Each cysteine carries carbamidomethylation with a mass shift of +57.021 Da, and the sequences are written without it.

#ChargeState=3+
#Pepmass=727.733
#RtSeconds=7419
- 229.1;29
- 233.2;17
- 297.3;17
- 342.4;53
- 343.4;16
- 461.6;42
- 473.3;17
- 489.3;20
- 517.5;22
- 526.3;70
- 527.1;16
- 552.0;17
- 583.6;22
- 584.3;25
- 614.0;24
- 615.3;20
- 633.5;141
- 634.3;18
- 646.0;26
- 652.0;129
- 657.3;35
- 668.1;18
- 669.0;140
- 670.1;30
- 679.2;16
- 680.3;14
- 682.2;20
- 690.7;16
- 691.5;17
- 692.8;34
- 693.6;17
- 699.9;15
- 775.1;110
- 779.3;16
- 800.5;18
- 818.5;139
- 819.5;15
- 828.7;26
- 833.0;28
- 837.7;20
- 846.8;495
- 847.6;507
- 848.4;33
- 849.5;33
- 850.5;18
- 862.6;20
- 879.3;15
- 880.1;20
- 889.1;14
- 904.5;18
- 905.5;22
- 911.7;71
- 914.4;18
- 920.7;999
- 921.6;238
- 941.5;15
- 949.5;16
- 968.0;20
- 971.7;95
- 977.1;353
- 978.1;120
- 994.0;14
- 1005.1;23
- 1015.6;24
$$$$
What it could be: {"DLLFGSIVAVDEPTR[+10.0083]PIYR[+10.0083]": "99%"}
Theoretical neutral mass: 2180.1744 Da
Bonds covered: 7 of 18
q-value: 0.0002
Protein match: Chondroitin sulfate proteoglycan 4 (CSPG4, Q6UVK1)
Position in protein: 1062-1080
Order not fixed by the main ion series: D1-L2, I7-V8, A9-V10, D11-R19
Annotation: b2 (229.1), b3 (342.4), b6 or y10++ (633.5), y17+++ (652.0), y11++ (669.0), y13++ (775.1), y14++ (818.5), y15++ (846.8), y16-H2O++ (911.7), y16++ (920.7), y17++ (977.1), b10 (1015.6)

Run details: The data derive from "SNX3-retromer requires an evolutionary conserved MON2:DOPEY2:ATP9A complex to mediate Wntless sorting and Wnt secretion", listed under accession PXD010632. The sample originates from Homo sapiens. SILAC-labelled (light/medium/heavy) RPE-1 cells lysed in NP40 buffer; GFP nanotrap immunoisolation; pooled beads eluted in LDS buffer; SDS-PAGE separation; LC-MS/MS on LTQ Orbitrap Velos. Sample conditions: strain: RPE-1; material: cell lysate; extract: GFP nanotrap immunoprecipitation; silac channels: GFP (light), GFP-SNX3 (medium), GFP-SNX12 (heavy). Digest: trypsin. Instrument: LTQ Orbitrap Velos (fragmentation by CID). Fragments were measured at unit resolution, so match them within 0.5 m/z.